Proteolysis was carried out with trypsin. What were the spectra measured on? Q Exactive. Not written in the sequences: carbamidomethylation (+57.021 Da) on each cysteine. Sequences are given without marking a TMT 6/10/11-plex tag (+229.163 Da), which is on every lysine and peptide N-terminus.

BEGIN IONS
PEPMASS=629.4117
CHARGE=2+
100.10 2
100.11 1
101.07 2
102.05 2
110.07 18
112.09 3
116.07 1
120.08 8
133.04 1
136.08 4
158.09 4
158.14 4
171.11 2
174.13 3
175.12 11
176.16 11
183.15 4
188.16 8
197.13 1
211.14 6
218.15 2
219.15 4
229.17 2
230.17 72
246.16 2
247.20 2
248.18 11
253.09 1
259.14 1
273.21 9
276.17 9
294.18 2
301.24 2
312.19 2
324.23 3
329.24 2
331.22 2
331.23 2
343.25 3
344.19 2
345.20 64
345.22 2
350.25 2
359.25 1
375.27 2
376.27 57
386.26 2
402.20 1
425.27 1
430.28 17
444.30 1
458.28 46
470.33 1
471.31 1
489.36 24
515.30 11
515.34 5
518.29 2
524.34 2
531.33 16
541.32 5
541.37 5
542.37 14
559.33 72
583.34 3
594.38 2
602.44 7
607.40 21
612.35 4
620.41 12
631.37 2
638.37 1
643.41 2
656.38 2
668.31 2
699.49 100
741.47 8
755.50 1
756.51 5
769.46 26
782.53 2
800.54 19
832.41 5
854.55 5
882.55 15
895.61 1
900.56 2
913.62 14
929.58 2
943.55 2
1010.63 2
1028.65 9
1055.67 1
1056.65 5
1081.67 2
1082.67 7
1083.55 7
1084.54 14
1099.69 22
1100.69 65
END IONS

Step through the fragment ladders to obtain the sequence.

The precursor appears at m/z 629.4117 with charge 2+; its neutral mass is 1256.809 Da.

Start at 19.018 (water plus a proton) and follow the y series from the C-terminus:
y1 376.27: +357.25 = K(+229.16)
y2 489.36: +113.09 = L/I
y3 602.44: +113.08 = L/I
y4 699.49: +97.05 = P
y5 800.54: +101.05 = T
y6 913.62: +113.08 = L/I
End of the y ladder to MH+: 344.20 = D with the terminal +229.16

b ions: N-terminus first, starting mass one proton (1.007):
b1 345.20: +344.19 = D with the terminal +229.16
b2 458.28: +113.08 = L/I
b3 559.33: +101.05 = T
b4 656.38: +97.05 = P
b5 769.46: +113.08 = L/I
b6 882.55: +113.09 = L/I
Last b ion to MH+ minus water: 357.26 = K(+229.16)

Sequence matched: DLTPLIK (theoretical mass 1256.811 Da). Caveat: nothing in these steps tells L from I.

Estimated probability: 99%
Ions assigned:
183.15	internal PL-CO
211.14	internal PL
230.17	whole tag
294.18	internal LTP-H2O
312.19	internal LTP
324.23	internal PLI
345.20	b1
350.25	y4^2
359.25	y1-NH3
376.27	y1
425.27	internal LTPL
430.28	a2
458.28	b2
489.36	y2
531.33	a3
541.32	b3-H2O
559.33	b3
602.44	y3
620.41	parent-H2O^2
638.37	b4-H2O
656.38	b4
699.49	y4
741.47	a5
769.46	b5
782.53	y5-H2O
800.54	y5
854.55	a6
882.55	b6
895.61	y6-H2O
913.62	y6